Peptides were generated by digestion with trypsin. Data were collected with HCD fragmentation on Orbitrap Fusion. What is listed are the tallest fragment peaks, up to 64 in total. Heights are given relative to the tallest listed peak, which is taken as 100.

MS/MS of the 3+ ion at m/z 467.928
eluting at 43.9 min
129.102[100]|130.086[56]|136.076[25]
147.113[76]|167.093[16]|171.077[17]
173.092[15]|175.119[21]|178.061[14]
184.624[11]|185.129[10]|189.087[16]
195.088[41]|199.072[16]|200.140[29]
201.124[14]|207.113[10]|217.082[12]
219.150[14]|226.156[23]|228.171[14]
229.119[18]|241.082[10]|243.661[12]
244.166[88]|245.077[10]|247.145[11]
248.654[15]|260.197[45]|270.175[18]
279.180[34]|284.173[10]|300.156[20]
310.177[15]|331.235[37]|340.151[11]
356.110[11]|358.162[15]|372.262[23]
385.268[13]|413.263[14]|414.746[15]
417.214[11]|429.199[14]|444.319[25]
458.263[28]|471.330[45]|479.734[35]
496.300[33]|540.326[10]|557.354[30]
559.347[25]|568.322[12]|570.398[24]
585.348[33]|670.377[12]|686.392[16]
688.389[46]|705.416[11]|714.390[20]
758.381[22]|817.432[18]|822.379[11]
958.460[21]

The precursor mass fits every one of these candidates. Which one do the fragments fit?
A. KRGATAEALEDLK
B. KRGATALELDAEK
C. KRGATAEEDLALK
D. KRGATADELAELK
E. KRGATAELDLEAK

C, KRGATAEEDLALK.

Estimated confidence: 0.99
Ions assigned: 129.102: y1-18, 130.086: y1-17, 147.113: y1, 248.654: b5-18^2, 260.197: y2, 284.173: b6-18^2, 300.156: internal DLA, 331.235: y3, 340.151: internal EDL-18, 358.162: internal EDL, 385.268: a4, 413.263: b4, 429.199: internal EDLA, 444.319: y4, 479.734: b9^2, 496.300: b5-18, 557.354: a6, 559.347: y5, 568.322: b6-17, 585.348: b6, 670.377: y6-18, 686.392: a7, 688.389: y6, 714.390: b7, 817.432: y7, 958.460: b9